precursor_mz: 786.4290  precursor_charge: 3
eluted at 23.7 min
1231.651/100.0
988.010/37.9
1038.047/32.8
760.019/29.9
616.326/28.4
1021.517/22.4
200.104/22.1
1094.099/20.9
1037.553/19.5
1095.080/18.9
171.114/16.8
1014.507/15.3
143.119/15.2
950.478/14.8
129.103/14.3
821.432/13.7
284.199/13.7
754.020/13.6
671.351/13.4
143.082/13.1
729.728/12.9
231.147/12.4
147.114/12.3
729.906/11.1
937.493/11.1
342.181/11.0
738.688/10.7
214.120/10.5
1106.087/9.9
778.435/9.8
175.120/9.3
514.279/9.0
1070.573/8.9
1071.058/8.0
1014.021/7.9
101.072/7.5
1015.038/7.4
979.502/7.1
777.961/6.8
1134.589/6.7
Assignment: AVLVTGAMQAERERSEALNLAK (strong, 90%)
Modified residues: none; Formula: C99H173N31O33S; Theoretical neutral mass: 2356.2533 Da; Intensity explained: 37%; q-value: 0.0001; From protein: NAD synthase (DEACI_2545, A0A8S0Y3A7); Protein positions: 62-83; Organism: Acididesulfobacillus acetoxydans; Measured neutral mass: 2356.265 Da; Order not fixed by the main ion series: A1-V2, G6-N19
Peaks accounted for: 147.11: y1; 937.49: y17++; 988.01: y18++; 1037.55: y19++; 1094.10: y20++; 729.73: y20+++; 171.11: b2; 284.20: b3; 1014.02: b19++; 1070.57: b20++; 1106.09: b21++; 129.10: y1-H2O; 979.50: y18-NH3++; 143.12: a2; 101.07: immonium Q; 1038.05: y19++ isotope
Another precursor seems to contribute: AAAQPLAEANAGSVFR (2+, m/z 786.92): 143.08: b2; 175.12: y1; 214.12: b3; 342.18: b4; 821.43: y8; 950.48: y9; 1021.52: y10; 1231.65: y12

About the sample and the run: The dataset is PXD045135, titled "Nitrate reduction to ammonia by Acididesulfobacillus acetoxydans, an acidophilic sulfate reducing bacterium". The sample is from Acididesulfobacillus acetoxydans. Recorded for this sample: strain: DSM 29876; material: cells; medium: anoxic basal medium with glycerol and yeast extract; time: mid-exponential phase; treatment: sulfate as electron acceptor (20 mM sulfate). Peptides were produced with trypsin as the protease. Instrument: Orbitrap Exploris 480; fragmentation: HCD.